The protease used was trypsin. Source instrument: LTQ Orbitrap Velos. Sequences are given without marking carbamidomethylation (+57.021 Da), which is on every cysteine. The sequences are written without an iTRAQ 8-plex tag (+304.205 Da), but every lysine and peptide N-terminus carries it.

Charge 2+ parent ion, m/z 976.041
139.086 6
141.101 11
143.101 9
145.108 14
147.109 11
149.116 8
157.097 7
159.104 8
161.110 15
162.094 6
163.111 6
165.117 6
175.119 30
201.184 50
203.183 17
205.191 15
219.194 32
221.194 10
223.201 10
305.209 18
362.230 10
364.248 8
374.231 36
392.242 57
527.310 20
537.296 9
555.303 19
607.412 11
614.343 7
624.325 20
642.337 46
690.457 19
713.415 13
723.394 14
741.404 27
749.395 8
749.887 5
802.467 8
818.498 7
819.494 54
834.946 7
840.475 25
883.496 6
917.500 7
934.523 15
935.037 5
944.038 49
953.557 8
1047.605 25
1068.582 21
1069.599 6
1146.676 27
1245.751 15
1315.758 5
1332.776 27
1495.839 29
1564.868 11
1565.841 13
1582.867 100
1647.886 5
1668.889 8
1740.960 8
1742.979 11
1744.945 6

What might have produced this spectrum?
SYSVVLDEM[+15.9949]KR [99%]

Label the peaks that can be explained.
  175.119 y1
  305.209 tag ion
  364.248 a1
  392.242 b1
  527.310 a2
  537.296 b2-H2O
  555.303 b2
  607.412 y2
  614.343 a3
  624.325 b3-H2O
  642.337 b3
  690.457 y3-CH4SO
  713.415 a4
  723.394 b4-H2O
  741.404 b4
  819.494 y4-CH4SO
  840.475 b5
  883.496 y4
  934.523 y5-CH4SO
  944.038 prec-CH4SO 2+
  953.557 b6
  1047.605 y6-CH4SO
  1068.582 b7
  1146.676 y7-CH4SO
  1332.776 y9-CH4SO
  1495.839 y10-CH4SO

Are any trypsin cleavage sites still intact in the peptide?
1 (after K10).

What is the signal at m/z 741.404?
What appears at m/z 741.404 is b4, namely the first 4 residues (SYSV), charge 1+.